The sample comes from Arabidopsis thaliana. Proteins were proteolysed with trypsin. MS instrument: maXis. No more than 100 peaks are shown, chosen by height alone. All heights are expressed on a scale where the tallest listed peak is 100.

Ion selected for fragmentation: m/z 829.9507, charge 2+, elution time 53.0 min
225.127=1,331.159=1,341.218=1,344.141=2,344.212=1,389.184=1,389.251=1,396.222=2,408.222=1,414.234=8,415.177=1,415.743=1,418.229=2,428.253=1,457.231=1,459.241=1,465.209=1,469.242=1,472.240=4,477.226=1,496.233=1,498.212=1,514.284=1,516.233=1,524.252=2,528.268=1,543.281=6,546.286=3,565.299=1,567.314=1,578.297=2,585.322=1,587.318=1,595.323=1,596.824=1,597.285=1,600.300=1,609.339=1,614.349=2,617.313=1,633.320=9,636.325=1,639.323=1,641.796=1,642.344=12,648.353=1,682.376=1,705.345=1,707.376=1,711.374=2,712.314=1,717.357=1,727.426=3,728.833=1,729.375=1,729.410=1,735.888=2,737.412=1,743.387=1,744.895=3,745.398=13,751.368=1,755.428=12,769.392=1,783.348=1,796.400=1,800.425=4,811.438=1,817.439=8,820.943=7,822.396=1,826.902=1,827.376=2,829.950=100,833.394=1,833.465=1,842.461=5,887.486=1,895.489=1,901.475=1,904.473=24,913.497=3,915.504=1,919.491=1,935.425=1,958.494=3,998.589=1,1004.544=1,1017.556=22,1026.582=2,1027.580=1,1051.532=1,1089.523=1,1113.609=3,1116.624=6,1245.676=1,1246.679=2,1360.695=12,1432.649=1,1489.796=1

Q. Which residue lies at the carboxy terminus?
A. K = lysine.

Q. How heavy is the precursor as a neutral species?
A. Taking the proton mass 1.00728 off the m/z and then multiplying by 2 gives 1657.887 Da.

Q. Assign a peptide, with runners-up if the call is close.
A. GLKDEVLSALSQEAAK (very strong, 99%)

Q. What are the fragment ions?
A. {"829.950": "precursor^2", "904.473": "y9", "1017.556": "y10", "642.344": "b6", "1360.695": "y13", "755.428": "b7", "633.320": "y6", "414.234": "b4", "817.439": "y8", "820.943": "precursor-H2O^2", "1116.624": "y11", "543.281": "b5", "842.461": "b8", "472.240": "int(KDEV)", "546.286": "y5", "744.895": "y14^2", "1113.609": "b11", "913.497": "b9", "614.349": "a6", "1026.582": "b10", "418.229": "y4", "396.222": "b4-H2O", "735.888": "y14-H2O^2", "1245.676": "y12", "1027.580": "b10+i", "729.375": "y7-NH3", "737.412": "b7-H2O", "457.231": "int(DEVL)", "895.489": "b9-H2O", "998.589": "a10"}

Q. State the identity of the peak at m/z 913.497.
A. At m/z 913.497: b9, corresponding to the first 9 residues (GLKDEVLSA), charge 1+.

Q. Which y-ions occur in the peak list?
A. y4, y5, y6, y8, y9, y10, y11, y12, y13 and y14.

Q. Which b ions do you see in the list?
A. b4, b5, b6, b7, b8, b9, b10 and b11.

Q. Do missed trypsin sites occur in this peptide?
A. Missed cleavages: 1; C-terminal to K3.